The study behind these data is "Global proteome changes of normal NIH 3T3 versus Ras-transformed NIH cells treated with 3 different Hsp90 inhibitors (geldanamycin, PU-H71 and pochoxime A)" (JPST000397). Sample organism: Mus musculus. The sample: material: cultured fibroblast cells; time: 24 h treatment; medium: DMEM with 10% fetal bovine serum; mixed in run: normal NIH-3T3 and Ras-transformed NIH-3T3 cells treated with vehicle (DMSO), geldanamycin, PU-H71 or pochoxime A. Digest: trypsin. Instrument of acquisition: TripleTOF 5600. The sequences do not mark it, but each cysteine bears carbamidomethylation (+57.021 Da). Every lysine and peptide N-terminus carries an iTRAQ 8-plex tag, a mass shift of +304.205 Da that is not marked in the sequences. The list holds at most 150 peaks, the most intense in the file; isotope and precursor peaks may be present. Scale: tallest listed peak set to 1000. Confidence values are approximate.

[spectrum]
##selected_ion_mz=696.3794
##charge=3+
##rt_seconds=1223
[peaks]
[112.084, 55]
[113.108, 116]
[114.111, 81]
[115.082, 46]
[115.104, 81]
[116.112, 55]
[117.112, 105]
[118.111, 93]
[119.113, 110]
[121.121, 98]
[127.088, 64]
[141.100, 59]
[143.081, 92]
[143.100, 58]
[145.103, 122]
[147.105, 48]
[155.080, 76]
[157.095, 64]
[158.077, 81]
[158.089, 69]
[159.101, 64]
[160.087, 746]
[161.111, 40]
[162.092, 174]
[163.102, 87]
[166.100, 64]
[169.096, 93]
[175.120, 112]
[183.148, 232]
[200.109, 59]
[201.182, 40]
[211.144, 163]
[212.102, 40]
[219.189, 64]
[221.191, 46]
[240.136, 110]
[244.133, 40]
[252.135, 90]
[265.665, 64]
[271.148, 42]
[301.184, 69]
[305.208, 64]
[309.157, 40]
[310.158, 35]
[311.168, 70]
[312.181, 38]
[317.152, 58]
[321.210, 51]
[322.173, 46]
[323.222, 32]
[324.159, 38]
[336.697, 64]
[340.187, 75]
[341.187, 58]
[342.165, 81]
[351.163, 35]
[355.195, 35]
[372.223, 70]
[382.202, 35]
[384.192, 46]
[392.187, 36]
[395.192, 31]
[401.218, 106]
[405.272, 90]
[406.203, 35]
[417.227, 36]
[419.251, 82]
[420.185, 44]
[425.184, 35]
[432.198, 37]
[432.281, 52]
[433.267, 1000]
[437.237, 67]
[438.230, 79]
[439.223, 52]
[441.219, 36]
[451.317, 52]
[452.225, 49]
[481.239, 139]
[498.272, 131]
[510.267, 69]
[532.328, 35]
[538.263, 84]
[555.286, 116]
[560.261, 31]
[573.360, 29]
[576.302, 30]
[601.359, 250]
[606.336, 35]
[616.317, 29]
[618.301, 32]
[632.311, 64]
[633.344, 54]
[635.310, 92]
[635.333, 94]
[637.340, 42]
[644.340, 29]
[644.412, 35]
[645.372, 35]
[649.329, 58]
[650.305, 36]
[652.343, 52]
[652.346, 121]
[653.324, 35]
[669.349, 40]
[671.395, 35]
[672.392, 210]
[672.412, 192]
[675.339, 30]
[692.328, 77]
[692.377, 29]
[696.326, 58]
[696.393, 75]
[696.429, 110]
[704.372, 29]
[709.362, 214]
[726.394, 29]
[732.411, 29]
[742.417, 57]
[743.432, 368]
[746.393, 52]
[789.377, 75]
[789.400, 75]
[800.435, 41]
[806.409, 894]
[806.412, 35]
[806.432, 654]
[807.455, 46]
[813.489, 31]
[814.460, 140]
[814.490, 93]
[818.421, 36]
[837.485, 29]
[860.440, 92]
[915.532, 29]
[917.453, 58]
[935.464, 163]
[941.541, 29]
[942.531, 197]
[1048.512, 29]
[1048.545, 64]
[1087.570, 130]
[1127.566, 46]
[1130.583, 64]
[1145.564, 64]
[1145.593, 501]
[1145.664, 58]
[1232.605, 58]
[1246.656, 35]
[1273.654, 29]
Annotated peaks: y1 = 175.120, y3 = 401.218, y4 = 498.272, y5 = 555.286, y6 = 652.343, y7 = 709.362, y8 = 806.409, y9 = 935.464, y10 = 1048.545, y11 = 1145.593, y12 = 1273.654, y12++ = 637.340, b1 = 433.267, b3 = 601.359, b4 = 672.392, b5 = 743.432, b6 = 814.460, b7 = 942.531, y1-NH3 = 158.089, y3-NH3 = 384.192, y4-NH3 = 481.239, y5-NH3 = 538.263, y6-NH3 = 635.310, y7-NH3 = 692.328, y8-NH3 = 789.400, y8-NH3++ = 395.192, y9-H2O = 917.453, y11-H2O = 1127.566, b5-NH3 = 726.394, a1 = 405.272, a3 = 573.360, internal-PG-CO = 127.088, internal-PA-CO = 141.100, internal-AA = 143.081, internal-PG = 155.080, internal-PA = 169.096, internal-PL-CO = 183.148, internal-PL = 211.144, internal-GPG = 212.102, internal-PAA = 240.136, internal-PGP = 252.135, internal-PGPG = 309.157, internal-PAAA = 311.168, internal-PLE-H2O = 322.173, internal-PLE = 340.187, internal-PLEP = 437.237, internal-PAAAAQ = 510.267, tag reporter = 113.108, tag reporter = 114.111, tag reporter = 115.104, tag reporter = 116.112, tag reporter = 117.112, tag reporter = 118.111, tag reporter = 119.113, tag reporter = 121.121
Top candidate: QPAAAAQPLEPGPGPPER 0.99
Molecular formula: C85[13C]7H147N26[15N]O28 | Precursor error: +2.4 ppm | Intensity explained: 54% | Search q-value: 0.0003 | Source protein: Potassium channel tetramerisation domain containing 2 (Kctd2, A2A9V9) | Organism: Mus musculus | Order not fixed by the main ion series: P2-A3, P16-E17